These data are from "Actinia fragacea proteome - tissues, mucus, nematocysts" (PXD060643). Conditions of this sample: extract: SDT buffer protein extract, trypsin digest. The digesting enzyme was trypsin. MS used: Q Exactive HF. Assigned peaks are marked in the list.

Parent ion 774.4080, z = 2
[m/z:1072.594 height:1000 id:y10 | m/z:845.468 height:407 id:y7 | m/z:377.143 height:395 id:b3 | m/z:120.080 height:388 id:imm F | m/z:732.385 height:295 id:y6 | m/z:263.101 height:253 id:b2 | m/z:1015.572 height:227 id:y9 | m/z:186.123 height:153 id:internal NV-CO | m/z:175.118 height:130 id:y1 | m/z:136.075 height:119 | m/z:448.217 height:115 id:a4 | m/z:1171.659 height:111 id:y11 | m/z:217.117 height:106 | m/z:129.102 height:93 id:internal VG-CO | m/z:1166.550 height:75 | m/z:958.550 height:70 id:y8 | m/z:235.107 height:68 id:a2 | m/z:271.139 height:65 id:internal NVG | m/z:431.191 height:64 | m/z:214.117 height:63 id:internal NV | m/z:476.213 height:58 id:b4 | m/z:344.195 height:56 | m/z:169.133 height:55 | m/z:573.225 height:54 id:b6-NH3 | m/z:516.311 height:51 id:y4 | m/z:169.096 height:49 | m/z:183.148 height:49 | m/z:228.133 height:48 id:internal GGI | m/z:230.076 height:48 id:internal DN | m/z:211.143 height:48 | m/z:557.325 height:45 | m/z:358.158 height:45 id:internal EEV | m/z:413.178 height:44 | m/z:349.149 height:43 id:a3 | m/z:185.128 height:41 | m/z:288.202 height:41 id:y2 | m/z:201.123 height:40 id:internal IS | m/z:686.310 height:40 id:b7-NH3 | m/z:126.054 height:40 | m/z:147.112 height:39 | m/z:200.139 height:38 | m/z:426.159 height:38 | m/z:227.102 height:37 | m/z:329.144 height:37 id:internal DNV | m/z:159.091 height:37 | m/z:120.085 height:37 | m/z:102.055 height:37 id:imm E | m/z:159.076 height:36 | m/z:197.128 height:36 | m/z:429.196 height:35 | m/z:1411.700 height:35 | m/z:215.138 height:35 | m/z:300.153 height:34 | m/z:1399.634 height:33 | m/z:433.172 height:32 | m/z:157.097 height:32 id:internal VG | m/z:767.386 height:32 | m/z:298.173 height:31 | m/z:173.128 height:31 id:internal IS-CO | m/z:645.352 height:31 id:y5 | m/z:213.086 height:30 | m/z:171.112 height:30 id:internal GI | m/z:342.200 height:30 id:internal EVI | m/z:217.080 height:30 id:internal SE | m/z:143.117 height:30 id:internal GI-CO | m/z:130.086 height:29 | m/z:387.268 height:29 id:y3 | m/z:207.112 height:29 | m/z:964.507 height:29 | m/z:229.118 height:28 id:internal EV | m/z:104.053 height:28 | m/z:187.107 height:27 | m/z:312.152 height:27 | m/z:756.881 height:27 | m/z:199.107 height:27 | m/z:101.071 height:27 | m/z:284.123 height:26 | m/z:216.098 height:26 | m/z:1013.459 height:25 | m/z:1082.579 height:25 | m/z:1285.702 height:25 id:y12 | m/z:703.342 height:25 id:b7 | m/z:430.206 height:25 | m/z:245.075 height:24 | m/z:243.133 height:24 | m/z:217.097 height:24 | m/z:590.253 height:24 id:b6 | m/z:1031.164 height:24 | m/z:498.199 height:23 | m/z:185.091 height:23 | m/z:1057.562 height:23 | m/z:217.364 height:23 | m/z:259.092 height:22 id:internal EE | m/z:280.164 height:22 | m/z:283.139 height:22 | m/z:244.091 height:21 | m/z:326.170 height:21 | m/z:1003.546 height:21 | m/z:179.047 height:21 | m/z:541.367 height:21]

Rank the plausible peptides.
{"FDNVGGIISEEVIR": 0.99}

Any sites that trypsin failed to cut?
No missed sites.

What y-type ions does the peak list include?
y1, y2, y3, y4, y5, y6, y7, y8, y9, y10, y11 and y12.